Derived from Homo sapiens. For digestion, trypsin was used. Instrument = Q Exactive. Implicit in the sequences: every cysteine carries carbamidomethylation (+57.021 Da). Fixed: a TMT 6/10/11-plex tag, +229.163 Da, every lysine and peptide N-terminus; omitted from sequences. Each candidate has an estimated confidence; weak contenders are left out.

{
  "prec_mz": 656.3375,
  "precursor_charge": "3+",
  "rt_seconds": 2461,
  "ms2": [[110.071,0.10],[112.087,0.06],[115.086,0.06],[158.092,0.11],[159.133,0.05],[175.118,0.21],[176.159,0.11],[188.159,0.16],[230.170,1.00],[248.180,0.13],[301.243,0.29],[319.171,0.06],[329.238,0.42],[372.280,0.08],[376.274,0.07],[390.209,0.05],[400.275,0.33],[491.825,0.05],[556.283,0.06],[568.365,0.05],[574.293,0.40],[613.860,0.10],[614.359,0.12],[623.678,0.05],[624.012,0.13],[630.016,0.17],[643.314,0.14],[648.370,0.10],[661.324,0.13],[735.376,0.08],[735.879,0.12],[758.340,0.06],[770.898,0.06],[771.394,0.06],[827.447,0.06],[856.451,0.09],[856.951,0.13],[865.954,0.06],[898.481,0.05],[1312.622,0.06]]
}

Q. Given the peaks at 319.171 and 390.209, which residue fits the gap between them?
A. The gap is 71.038, which matches alanine (A), residue mass 71.037.

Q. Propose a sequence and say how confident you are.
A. VAPAGKEDS(ph)PSASGR
Match confidence: 0.99
Other candidates: none in contention

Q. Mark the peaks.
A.
112.087 imm(R-NH3)
158.092 y1-NH3
175.118 y1
230.170 whole tag
301.243 a1
319.171 y3
329.238 b1
372.280 a2
390.209 y4
400.275 b2
491.825 b6^2
556.283 y6-H2O
568.365 b4
574.293 y6
613.860 b8^2
614.359 b8^2 M+1
623.678 prec-H3PO4^3
643.314 y7-H3PO4
648.370 b9-H3PO4^2
735.376 y13-H3PO4^2
735.879 y13-H3PO4^2 M+1
758.340 y8-H3PO4
770.898 y14-H3PO4^2
771.394 y14-H3PO4^2 M+1
827.447 int(PAGKED)

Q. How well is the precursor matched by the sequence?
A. m/z calculated: 656.3382. Resulting error: -1.0 ppm.

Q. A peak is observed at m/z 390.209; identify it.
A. The m/z 390.209 peak is y4, meaning the last 4 residues (ASGR), charge 1+.